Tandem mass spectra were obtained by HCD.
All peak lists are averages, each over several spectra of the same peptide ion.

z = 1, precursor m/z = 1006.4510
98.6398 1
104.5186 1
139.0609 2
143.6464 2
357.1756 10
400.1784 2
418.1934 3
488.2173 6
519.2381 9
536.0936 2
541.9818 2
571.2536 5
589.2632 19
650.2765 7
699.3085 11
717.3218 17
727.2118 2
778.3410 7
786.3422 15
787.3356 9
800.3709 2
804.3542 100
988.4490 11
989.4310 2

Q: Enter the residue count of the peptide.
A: 9 residues.

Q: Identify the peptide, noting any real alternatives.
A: DIQMTQSPS, 99%

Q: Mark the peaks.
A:
mz,ion
357.1756,b3+
400.1784,y4-H2O+
418.1934,y4+
488.2173,b4+
519.2381,y5+
571.2536,b5-H2O+
589.2632,b5+
650.2765,y6+
699.3085,b6-H2O+
717.3218,b6+
778.3410,y7+
786.3422,b7-H2O+
787.3356,b7-NH3+
804.3542,b7+
988.4490,prec-H2O+
989.4310,prec-NH3+

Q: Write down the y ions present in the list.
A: y4, y5, y6 and y7.

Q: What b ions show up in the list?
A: b3, b4, b5, b6 and b7.

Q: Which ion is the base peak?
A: Ion b7+ is the peak at m/z 804.3542: the first 7 residues (DIQMTQS), charge 1+.

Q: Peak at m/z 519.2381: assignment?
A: At m/z 519.2381: y5+, corresponding to the last 5 residues (TQSPS), charge 1+.